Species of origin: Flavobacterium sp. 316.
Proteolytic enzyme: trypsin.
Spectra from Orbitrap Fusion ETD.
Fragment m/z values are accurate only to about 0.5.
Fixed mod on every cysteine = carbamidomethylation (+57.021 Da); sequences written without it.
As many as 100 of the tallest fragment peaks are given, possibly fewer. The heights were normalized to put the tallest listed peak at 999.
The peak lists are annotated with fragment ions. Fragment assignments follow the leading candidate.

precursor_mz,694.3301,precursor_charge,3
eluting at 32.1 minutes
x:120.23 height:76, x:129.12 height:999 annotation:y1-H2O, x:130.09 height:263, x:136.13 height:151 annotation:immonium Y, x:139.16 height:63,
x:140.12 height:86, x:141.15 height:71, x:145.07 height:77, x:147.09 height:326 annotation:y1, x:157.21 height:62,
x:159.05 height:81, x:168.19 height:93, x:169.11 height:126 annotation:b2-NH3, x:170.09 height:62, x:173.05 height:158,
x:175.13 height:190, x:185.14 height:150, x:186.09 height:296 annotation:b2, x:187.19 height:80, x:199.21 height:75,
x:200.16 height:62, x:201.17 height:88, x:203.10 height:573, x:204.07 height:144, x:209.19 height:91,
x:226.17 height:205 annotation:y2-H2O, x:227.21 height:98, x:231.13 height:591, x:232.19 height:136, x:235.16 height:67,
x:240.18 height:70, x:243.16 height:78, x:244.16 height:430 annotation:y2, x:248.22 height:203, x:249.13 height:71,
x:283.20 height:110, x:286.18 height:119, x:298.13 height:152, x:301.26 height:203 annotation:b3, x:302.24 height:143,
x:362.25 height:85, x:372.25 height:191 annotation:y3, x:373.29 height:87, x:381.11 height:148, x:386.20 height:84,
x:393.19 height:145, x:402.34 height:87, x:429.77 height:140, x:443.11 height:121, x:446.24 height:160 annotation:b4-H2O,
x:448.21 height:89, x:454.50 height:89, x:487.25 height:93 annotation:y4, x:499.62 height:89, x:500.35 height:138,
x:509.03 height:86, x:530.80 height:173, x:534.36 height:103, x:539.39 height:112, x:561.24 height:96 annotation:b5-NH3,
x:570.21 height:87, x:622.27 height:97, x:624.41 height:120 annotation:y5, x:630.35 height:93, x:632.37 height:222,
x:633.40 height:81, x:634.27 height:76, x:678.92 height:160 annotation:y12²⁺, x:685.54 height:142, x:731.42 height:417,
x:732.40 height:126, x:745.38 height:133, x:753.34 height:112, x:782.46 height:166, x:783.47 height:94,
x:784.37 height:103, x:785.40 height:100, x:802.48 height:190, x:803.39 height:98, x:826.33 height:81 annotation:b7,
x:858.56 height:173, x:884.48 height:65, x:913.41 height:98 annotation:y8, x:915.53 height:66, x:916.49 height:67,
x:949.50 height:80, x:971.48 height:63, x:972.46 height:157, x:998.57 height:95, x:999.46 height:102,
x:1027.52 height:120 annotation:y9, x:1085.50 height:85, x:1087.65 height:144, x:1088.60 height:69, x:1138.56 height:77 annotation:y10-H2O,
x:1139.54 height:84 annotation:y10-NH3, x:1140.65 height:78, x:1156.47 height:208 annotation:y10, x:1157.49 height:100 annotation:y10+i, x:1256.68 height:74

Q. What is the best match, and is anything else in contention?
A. GKDYNFTVENM[Oxidation]AAHDKPK
Probability: 0.98

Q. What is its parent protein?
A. Putative outermembrane protein (NU08_4469, A0A444VSC7, Flavobacterium anhuiense), residues 56 to 73.

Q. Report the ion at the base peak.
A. The peak at m/z 129.12 belongs to y1-H2O, i.e. the last residue (K), charge 1+ after loss of water.